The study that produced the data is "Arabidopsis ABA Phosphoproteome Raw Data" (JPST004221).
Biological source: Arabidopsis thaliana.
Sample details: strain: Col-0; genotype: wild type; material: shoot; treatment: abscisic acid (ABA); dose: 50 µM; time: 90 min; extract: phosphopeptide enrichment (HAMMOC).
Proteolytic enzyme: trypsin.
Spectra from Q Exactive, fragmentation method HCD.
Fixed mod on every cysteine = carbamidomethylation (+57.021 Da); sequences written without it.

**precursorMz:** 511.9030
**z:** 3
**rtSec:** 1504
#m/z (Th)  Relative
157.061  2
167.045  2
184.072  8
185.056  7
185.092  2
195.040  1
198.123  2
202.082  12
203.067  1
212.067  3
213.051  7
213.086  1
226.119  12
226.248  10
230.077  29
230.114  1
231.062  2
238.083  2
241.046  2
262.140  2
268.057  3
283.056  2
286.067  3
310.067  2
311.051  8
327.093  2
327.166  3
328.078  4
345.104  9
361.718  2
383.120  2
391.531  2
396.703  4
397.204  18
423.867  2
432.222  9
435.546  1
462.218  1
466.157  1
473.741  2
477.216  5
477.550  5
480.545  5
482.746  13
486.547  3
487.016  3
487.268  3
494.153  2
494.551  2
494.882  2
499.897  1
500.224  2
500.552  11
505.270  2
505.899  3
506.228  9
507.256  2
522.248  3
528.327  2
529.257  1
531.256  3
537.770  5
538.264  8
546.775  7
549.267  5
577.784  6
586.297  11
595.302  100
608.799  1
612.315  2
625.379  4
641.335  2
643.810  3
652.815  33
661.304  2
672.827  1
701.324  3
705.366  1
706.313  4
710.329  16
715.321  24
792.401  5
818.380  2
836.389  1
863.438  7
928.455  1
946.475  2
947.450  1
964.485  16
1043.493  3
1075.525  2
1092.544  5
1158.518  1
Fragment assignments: 262.140 (y2) | 549.267 (y4) | 705.366 (y5) | 792.401 (y6) | 396.703 (y6^2) | 863.438 (y7) | 432.222 (y7^2) | 964.485 (y8) | 482.746 (y8^2) | 1092.544 (y9) | 546.775 (y9^2) | 595.302 (y10^2) | 397.204 (y10^3) | 652.815 (y11^2) | 435.546 (y11^3) | 710.329 (y12^2) | 230.077 (b2) | 345.104 (b3) | 531.256 (y4-H2O) | 946.475 (y8-H2O) | 947.450 (y8-NH3) | 473.741 (y8-H2O^2) | 1075.525 (y9-NH3) | 537.770 (y9-H2O^2) | 538.264 (y9-NH3^2) | 586.297 (y10-H2O^2) | 643.810 (y11-H2O^2) | 701.324 (y12-H2O^2) | 212.067 (b2-H2O) | 213.051 (b2-NH3) | 327.093 (b3-H2O) | 328.078 (b3-NH3) | 202.082 (a2) | 505.899 (p-H2O^3) | 506.228 (p-NH3^3) | 185.092 (DP-CO internal) | 198.123 (PQ-CO internal) | 203.067 (DD-CO internal) | 213.086 (DP internal) | 226.119 (PQ internal) | 230.114 (QT internal) | 231.062 (DD internal) | 327.166 (PQT internal) | 641.335 (PQTASR internal)
Leading candidate: NDDPQTASRPW[Trp->Kynurenin]DK (prob. 90%)
Calculated mass: 1532.6855 Da; Measured neutral mass: 1532.687 Da; Stretches of unproven order: P10-W11, D12-K13